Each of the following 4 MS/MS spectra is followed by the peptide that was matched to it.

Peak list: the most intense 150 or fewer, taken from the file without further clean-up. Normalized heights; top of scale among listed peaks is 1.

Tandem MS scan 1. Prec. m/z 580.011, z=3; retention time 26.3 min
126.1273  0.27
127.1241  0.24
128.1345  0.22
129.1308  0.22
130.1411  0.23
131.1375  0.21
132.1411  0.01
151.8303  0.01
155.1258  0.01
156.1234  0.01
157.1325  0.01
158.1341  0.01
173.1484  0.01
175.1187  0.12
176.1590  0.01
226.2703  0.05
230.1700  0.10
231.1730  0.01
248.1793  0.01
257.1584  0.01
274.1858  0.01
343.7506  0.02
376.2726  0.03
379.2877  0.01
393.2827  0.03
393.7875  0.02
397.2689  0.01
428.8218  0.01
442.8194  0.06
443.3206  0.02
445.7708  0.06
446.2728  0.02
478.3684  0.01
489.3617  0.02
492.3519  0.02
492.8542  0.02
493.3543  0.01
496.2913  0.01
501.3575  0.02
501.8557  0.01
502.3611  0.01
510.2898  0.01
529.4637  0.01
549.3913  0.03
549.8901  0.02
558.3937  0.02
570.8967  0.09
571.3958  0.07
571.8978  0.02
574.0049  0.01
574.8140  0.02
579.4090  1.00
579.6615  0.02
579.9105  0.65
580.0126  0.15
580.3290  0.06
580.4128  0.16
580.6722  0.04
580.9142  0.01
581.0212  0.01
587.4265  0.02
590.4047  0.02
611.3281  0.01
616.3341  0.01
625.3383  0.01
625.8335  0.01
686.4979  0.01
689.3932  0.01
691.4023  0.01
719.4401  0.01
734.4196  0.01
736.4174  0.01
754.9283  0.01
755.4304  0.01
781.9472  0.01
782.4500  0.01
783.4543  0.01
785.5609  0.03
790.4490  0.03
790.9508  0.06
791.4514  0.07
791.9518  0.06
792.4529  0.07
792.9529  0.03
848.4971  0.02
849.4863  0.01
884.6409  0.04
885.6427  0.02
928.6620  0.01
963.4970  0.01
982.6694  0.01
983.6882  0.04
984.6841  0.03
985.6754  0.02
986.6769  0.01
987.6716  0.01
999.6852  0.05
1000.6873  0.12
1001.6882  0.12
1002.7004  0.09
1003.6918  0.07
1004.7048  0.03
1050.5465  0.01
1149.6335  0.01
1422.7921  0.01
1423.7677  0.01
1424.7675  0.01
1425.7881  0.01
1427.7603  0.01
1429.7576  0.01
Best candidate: [TMT6plex]-TK[TMT6plex]SDEETLK[TMT6plex]
Confidence: 0.85
Other possibilities: other [0.15]
Source protein: Replication factor C subunit 1 (RFC1, P35251)
Assigned peaks: 126.13 reporter, 127.12 reporter, 128.13 reporter, 129.13 reporter, 130.14 reporter, 131.14 reporter, 132.14 reporter iso1, 230.17 whole tag, 231.17 whole tag iso1, 376.27 y1, 445.77 b4++, 446.27 b4++ iso1, 489.36 y2, 510.29 b5++, 574.00 precursor-H2O+++, 574.81 b6++, 580.01 precursor+++, 590.40 y3, 616.33 b7-H2O++, 625.34 b7++, 719.44 y4, 848.50 y5, 1050.55 y7

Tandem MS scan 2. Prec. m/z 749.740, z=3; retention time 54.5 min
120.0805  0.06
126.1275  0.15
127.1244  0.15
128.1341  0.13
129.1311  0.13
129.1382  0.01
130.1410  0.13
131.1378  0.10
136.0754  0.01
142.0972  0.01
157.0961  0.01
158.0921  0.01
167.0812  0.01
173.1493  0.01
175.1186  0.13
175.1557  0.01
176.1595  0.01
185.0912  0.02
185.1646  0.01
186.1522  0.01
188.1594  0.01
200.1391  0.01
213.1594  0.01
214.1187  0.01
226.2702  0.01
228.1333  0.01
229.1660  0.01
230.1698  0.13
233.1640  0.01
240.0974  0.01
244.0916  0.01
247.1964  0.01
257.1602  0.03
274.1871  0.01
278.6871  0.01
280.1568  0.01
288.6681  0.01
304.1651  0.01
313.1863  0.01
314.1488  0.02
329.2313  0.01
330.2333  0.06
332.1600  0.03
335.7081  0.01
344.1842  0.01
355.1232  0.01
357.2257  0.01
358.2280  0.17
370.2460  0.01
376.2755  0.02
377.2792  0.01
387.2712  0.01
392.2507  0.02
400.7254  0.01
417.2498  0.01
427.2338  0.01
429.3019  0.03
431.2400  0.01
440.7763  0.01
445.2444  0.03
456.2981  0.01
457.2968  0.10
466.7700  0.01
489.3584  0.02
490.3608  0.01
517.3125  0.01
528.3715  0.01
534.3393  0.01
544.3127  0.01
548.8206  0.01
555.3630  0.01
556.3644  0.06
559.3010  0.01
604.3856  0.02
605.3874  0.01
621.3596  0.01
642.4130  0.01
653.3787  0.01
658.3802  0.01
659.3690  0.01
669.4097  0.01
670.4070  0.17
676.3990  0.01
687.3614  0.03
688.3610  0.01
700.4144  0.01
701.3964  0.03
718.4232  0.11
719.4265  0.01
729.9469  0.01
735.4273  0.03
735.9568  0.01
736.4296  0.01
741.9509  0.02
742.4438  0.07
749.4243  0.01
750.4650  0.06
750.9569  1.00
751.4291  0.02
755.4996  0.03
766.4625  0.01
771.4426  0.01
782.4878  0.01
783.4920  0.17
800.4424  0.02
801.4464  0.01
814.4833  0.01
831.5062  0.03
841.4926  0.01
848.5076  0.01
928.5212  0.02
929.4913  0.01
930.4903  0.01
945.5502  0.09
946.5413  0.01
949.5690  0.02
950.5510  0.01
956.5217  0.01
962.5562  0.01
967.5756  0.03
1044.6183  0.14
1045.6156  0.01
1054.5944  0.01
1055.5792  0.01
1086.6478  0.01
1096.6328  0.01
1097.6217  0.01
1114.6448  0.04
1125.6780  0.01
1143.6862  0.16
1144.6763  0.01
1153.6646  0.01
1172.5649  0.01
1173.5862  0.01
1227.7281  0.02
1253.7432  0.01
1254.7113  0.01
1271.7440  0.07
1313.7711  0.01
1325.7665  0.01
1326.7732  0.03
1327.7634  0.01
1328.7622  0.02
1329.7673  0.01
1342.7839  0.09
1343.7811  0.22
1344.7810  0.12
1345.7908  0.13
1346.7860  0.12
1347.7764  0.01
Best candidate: [TMT6plex]-SNQQLEQDLNIMDIK[TMT6plex]
Confidence: 0.90
Other possibilities: nothing close
Source protein: Ras GTPase-activating-like protein IQGAP3 (IQGAP3, Q86VI3)
Assigned peaks: 126.13 reporter, 127.12 reporter, 128.13 reporter, 129.13 reporter, 129.14 reporter, 130.14 reporter, 131.14 reporter, 230.17 whole tag, 376.28 y1, 377.28 y1 iso1, 431.24 b2, 489.36 y2, 490.36 y2 iso1, 559.30 b3, 604.39 y3, 605.39 y3 iso1, 659.37 a4, 687.36 b4, 688.36 b4 iso1, 735.43 y4, 736.43 y4 iso1, 800.44 b5, 801.45 b5 iso1, 848.51 y5, 929.49 b6, 930.49 b6 iso1, 962.56 y6, 1172.56 b8

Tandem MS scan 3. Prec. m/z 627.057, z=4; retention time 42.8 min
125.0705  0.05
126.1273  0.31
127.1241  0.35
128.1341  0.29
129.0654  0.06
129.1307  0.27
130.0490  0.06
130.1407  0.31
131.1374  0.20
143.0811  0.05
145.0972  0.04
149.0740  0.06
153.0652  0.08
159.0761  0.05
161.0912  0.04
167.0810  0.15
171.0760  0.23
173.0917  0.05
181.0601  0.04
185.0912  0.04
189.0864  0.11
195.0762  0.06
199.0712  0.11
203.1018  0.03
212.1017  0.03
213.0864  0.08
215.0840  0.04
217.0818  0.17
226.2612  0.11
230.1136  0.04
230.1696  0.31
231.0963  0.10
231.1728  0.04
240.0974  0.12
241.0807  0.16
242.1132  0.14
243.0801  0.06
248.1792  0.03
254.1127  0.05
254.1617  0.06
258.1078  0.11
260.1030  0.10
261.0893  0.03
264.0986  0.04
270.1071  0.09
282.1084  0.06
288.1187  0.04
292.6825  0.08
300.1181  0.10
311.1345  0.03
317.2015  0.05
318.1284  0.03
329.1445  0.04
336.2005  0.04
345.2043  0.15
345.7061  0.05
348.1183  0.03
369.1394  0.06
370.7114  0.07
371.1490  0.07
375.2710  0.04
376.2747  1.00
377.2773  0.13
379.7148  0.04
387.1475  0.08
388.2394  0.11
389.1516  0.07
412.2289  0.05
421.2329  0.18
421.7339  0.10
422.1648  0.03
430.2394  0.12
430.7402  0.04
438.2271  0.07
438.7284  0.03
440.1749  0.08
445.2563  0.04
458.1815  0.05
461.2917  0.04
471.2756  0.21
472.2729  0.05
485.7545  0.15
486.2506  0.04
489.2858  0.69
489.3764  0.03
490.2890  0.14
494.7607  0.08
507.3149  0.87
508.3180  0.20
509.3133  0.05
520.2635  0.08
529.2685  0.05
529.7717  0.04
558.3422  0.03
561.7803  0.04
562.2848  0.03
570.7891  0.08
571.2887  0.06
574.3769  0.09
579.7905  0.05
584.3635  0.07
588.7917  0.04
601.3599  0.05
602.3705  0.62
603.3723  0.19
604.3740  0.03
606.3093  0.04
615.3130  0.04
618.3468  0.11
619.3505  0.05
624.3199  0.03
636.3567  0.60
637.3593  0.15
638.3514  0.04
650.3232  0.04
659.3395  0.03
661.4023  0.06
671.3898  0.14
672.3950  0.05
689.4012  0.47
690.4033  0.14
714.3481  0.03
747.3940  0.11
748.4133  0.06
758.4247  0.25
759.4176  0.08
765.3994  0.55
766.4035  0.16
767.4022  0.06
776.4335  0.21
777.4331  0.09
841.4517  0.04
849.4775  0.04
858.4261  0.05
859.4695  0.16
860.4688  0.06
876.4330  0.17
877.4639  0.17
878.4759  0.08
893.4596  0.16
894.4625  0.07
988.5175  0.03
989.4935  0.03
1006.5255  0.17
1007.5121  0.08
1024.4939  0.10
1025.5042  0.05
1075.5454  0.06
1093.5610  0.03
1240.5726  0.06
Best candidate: [TMT6plex]-SATLSSTESTASEMQEEMK[TMT6plex]
Confidence: 0.99
Other possibilities: nothing close
Source protein: A-kinase anchor protein 12 (AKAP12, Q02952)
Assigned peaks: 126.13 reporter, 127.12 reporter, 128.13 reporter, 129.13 reporter, 130.14 reporter, 131.14 reporter, 145.10 internal AT-CO, 159.08 internal AS, 161.09 internal ST-CO, 171.08 internal ST-H2O, 173.09 internal AT, 189.09 internal ST, 199.07 internal ES-H2O, 203.10 internal TE-CO, 213.09 internal TE-H2O, 217.08 internal ES, 230.11 internal QE-CO, 230.17 whole tag, 231.10 internal TE, 231.17 whole tag iso1, 240.10 internal QE-H2O, 243.08 internal EM-H2O, 254.16 y2++, 258.11 internal QE, 261.09 internal EM, 270.11 internal ASE-H2O, 288.12 internal ASE, 300.12 internal STE-H2O, 317.20 b1, 318.13 internal STE, 369.14 internal QEE-H2O, 376.27 y1, 377.28 y1 iso1, 387.15 internal QEE, 388.24 b2, 438.23 y5-H2O++, 438.73 y5-H2O++ iso1, 461.29 a3, 471.28 b3-H2O, 489.29 b3, 490.29 b3 iso1, 507.31 y2, 508.32 y2 iso1, 574.38 a4, 584.36 b4-H2O, 602.37 b4, 603.37 b4 iso1, 604.37 b4 iso2, 618.35 y3-H2O, 619.35 y3-H2O iso1, 636.36 y3, 637.36 y3 iso1, 661.40 a5, 671.39 b5-H2O, 672.40 b5-H2O iso1, 689.40 b5, 690.40 b5 iso1, 747.39 y4-H2O, 758.42 b6-H2O, 765.40 y4, 766.40 y4 iso1, 767.40 y4 iso2, 776.43 b6, 777.43 b6 iso1, 859.47 b7-H2O, 860.47 b7-H2O iso1, 876.43 y5-NH3, 893.46 y5, 894.46 y5 iso1, 988.52 b8-H2O, 1006.53 b8, 1024.49 y6, 1025.50 y6 iso1, 1075.55 b9-H2O, 1093.56 b9, 1240.57 y8

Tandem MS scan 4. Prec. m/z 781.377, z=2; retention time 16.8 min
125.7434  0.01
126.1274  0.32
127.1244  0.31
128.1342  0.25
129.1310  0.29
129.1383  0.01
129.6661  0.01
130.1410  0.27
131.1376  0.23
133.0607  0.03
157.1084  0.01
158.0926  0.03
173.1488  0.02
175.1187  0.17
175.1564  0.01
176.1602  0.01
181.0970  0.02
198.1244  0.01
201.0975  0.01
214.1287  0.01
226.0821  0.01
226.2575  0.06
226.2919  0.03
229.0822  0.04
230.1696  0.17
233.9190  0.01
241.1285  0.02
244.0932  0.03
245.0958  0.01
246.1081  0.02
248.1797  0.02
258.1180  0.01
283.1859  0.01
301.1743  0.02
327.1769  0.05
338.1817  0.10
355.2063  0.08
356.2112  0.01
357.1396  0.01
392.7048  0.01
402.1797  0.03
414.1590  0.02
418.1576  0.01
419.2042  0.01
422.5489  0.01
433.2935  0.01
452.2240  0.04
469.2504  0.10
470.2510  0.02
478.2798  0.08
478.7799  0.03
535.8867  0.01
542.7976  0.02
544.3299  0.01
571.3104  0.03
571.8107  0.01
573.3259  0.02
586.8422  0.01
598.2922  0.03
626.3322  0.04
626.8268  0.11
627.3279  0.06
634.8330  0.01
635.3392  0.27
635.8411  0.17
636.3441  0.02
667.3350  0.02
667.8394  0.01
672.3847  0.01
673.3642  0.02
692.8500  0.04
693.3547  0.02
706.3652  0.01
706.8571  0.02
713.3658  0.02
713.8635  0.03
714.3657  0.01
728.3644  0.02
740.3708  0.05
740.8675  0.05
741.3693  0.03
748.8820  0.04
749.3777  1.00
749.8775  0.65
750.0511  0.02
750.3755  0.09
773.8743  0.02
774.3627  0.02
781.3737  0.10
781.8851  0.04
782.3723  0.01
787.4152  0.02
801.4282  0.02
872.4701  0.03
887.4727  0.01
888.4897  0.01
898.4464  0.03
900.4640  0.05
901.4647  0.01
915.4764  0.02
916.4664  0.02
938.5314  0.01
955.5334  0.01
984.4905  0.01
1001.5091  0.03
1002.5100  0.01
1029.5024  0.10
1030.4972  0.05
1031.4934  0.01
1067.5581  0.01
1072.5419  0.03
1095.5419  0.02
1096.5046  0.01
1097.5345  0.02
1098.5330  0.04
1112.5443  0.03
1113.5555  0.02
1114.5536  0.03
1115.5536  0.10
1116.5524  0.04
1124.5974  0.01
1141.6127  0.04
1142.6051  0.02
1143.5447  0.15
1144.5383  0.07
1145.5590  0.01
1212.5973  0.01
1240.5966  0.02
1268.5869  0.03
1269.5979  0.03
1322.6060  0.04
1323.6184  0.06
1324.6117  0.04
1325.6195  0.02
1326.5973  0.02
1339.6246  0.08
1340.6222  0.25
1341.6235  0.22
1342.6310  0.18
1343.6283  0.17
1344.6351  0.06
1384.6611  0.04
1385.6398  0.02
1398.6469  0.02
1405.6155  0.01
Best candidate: [Acetyl]-ADQGEK[TMT6plex]ENPM[Oxidation]R
Confidence: 0.90
Other possibilities: nothing close
Source protein: Isoform 2 of Large ribosomal subunit protein uL5 (RPL11, P62913-2)
Assigned peaks: 126.13 reporter, 127.12 reporter, 128.13 reporter, 129.13 reporter, 129.14 reporter, 130.14 reporter, 131.14 reporter, 157.11 y1-H2O, 158.09 y1-NH3, 175.12 y1, 229.08 b2, 230.17 whole tag, 355.21 y3-CH4SO, 356.21 y3-CH4SO iso1, 357.14 b3, 402.18 y3-NH3, 414.16 b4, 419.20 y3, 469.25 y4-CH4SO, 470.25 y4-CH4SO iso1, 598.29 y5-CH4SO, 635.34 y9-CH4SO++, 635.84 y9-CH4SO++ iso1, 636.34 y9-CH4SO++ iso2, 667.34 y9++, 667.84 y9++ iso1, 749.38 precursor-CH4SO++, 749.88 precursor-CH4SO++ iso1, 750.38 precursor-CH4SO++ iso2, 781.37 precursor++, 872.47 a6, 900.46 b6, 901.46 b6 iso1, 1001.51 a7, 1002.51 a7 iso1, 1029.50 b7, 1030.50 b7 iso1, 1031.49 b7 iso2, 1115.55 a8, 1116.55 a8 iso1, 1141.61 y8-CH4SO, 1143.54 b8, 1144.54 b8 iso1, 1212.60 a9, 1240.60 b9

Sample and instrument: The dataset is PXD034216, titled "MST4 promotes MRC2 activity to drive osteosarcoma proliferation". Sample origin: Homo sapiens. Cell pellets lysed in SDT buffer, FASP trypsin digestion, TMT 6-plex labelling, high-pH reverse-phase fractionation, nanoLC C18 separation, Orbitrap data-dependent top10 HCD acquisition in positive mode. Experimental condition: strain: SaOS-2; material: osteosarcoma cells; tmt mix: MST4 overexpression and empty vector control, three replicates each. Protein cleavage by trypsin. Instrument: Orbitrap Fusion, HCD.